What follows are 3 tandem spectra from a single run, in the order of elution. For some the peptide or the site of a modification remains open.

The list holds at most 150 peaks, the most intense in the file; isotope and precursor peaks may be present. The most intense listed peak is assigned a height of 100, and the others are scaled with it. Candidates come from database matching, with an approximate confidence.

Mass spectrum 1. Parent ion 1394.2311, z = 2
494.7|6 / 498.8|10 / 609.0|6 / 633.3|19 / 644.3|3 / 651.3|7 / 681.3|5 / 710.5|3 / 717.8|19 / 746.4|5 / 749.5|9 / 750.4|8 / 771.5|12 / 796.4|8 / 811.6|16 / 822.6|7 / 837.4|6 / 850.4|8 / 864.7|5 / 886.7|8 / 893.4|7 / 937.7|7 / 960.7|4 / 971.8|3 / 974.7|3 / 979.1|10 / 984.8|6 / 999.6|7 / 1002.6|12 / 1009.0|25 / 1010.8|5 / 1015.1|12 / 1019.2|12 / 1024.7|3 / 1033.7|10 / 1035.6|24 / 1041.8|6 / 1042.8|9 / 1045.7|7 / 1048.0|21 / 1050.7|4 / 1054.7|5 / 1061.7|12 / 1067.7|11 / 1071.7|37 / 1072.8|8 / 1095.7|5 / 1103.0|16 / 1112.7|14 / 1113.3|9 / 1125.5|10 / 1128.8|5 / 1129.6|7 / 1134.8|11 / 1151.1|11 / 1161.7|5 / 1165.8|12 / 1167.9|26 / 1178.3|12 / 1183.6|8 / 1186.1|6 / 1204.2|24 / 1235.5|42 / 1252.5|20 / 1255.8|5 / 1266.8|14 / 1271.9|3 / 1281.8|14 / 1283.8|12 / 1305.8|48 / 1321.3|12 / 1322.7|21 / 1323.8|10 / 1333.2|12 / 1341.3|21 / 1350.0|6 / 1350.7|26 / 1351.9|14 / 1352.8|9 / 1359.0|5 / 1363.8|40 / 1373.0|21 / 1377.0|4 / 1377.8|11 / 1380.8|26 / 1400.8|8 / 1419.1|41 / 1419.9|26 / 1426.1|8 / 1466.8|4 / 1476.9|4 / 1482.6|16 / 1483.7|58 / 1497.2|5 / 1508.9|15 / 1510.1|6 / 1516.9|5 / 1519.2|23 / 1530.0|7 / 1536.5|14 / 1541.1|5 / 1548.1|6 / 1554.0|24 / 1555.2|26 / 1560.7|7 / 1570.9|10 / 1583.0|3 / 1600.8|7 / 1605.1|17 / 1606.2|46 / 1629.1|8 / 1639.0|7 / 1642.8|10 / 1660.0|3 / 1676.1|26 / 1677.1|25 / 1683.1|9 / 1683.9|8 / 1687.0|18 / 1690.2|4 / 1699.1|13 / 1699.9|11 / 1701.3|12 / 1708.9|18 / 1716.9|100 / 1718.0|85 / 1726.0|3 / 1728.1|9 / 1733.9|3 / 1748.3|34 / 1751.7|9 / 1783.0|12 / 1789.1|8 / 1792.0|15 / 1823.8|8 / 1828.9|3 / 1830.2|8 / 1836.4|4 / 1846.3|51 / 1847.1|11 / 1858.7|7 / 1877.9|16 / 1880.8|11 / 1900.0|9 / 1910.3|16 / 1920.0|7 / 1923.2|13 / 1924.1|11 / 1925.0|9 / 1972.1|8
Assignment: [Carbamidomethyl]-GLAGLSEEQVAASVIAYEPIWAIGTGK [very weak, 30%]; alternatively GLAGLSE[Carbamidomethyl]EQVAASVIAYEPIWAIGTGK [very weak, 5%]
Positional isomers that this scan does not fully resolve.
Assigned peaks, assuming the first: y_10 (1071.7), y_12 (1305.8), y_13 (1419.1), y_15 (1605.1), y_16 (1676.1), y_18 (1846.3), b_10 (1041.8), b_11 (1112.7), b_12 (1183.6), b_16 (1554.0), b_17 (1716.9), y_10-NH3 (1054.7), b_10-NH3 (1024.7), b_11-NH3 (1095.7), b_12-H2O (1165.8), b_17-H2O (1699.1), y_10 isotope (1072.8), y_13 isotope (1419.9), b_16 isotope (1555.2), y_16 isotope (1677.1), b_17-H2O isotope (1699.9), b_17 isotope (1718.0), y_18 isotope (1847.1)

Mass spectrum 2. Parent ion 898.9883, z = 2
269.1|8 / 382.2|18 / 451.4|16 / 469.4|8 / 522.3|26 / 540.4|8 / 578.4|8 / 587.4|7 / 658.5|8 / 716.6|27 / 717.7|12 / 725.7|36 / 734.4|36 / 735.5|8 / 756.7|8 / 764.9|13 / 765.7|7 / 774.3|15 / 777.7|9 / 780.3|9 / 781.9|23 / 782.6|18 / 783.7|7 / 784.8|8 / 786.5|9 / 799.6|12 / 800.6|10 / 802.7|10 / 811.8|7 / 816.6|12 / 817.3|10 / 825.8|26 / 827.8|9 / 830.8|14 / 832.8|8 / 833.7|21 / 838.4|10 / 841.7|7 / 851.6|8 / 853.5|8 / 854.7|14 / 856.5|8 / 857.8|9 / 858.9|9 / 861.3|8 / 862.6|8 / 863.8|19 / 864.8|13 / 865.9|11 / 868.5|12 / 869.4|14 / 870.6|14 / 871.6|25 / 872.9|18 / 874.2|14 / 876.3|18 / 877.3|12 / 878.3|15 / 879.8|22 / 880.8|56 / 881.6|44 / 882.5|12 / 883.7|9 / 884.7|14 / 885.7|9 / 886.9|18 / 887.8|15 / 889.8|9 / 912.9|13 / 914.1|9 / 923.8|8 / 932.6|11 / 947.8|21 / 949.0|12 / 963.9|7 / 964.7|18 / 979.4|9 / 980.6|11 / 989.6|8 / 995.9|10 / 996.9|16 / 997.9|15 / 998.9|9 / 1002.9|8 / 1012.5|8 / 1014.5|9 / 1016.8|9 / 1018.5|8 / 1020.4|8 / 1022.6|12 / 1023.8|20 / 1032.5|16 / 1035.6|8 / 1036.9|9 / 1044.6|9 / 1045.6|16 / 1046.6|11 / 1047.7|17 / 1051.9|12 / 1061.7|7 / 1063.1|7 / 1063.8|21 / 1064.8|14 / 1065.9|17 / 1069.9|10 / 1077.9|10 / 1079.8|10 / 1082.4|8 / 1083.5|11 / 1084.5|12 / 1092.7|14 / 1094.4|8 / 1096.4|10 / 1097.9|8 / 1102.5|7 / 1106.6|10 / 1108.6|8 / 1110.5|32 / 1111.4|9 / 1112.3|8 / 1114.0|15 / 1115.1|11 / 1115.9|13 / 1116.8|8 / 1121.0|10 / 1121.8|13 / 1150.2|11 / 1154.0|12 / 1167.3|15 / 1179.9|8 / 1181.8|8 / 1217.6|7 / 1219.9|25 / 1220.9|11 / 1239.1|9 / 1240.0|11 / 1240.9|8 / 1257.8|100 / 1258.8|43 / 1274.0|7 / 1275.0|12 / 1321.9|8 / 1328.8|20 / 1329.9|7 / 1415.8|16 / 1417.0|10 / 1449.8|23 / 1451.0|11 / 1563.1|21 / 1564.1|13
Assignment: [Delta:H(2)C(2)]-ELLSAPLDVVRTELSE [strong, 85%]
Calculated monoisotopic mass: 1795.9567 Da
Matched intensity: 25%
Protein's organism: Bacillus subtilis
Assigned peaks: y_5 (578.4), y_6 (734.4), y_7 (833.7), y_8 (932.6), y_9 (1047.7), y_11 (1257.8), y_12 (1328.8), y_13 (1415.8), b_3 (382.2), b_4 (469.4), b_5 (540.4), b_9 (964.7), b_10 (1063.8), b_11 (1219.9), b_13^2 (725.7), b_14 (1563.1), b_4-H2O (451.4), y_6 isotope (735.5), b_10 isotope (1064.8), b_11 isotope (1220.9), y_11 isotope (1258.8), y_12 isotope (1329.9), y_13 isotope (1417.0), b_14 isotope (1564.1)

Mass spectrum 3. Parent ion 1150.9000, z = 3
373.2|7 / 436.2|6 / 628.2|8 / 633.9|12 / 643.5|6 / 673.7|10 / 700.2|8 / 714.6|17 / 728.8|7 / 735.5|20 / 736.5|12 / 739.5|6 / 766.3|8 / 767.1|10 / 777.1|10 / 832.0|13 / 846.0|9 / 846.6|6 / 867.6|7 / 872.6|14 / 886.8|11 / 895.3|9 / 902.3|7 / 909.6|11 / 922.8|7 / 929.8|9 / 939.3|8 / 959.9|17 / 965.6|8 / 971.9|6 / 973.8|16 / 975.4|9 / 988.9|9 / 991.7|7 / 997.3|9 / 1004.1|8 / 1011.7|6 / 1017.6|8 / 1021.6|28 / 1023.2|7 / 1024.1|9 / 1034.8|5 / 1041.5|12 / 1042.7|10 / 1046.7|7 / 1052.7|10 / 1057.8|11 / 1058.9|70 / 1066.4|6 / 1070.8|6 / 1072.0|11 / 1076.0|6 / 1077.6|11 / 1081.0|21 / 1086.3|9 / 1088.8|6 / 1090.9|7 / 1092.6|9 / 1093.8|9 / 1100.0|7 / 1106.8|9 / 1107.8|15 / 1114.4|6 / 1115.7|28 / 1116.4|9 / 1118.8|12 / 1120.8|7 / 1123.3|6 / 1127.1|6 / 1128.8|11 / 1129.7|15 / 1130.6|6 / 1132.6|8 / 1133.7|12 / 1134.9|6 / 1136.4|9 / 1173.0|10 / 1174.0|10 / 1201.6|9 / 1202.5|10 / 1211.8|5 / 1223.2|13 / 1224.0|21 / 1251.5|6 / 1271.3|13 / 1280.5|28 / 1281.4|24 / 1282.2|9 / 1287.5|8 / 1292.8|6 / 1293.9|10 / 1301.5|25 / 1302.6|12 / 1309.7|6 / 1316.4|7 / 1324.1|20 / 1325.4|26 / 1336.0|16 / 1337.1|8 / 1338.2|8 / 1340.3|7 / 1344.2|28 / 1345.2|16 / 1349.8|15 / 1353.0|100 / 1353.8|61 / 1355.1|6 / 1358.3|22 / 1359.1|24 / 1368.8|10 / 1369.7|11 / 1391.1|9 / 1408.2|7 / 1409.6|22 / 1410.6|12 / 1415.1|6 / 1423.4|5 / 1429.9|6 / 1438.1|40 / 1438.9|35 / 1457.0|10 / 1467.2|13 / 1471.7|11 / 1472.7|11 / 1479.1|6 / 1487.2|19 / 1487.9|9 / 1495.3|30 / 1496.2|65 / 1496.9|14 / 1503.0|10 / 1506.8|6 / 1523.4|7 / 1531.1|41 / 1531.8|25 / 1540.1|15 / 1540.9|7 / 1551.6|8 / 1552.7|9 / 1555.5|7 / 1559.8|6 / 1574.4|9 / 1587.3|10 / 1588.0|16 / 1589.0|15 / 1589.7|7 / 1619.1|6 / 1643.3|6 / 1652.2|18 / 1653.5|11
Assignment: YLLANGLGSDTDIAVQDDIEEEESLDIVRQ[Deamidated]K with an M+1 precursor [moderate, 80%]
Assigned peaks: y_7 (872.6), y_19^2 (1115.7), y_21^2 (1224.0), y_24^2 (1353.0), y_25^2 (1409.6), y_26^2 (1438.1), y_27^2 (1495.3), y_28^2 (1531.1), y_29^2 (1587.3), b_20^2 (1052.7), b_29^2 (1588.0), b_12-H2O (1202.5), y_18^2 or y_29^3 (1058.9)

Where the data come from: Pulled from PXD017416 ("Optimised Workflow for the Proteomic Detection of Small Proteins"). Derived from Bacillus subtilis subsp. subtilis str. 168. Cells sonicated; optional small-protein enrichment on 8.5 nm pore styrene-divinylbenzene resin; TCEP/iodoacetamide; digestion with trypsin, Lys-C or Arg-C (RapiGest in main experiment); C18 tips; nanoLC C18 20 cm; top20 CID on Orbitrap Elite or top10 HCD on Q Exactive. Experimental condition: strain: 168 trp+; material: cells (intracellular proteins); extract: Lys-C digest; method: LTQ Orbitrap Elite, CID. The proteins were cleaved with trypsin. Fragmentation technique: CID. Fragment masses are of low resolution, good to about 0.5 m/z.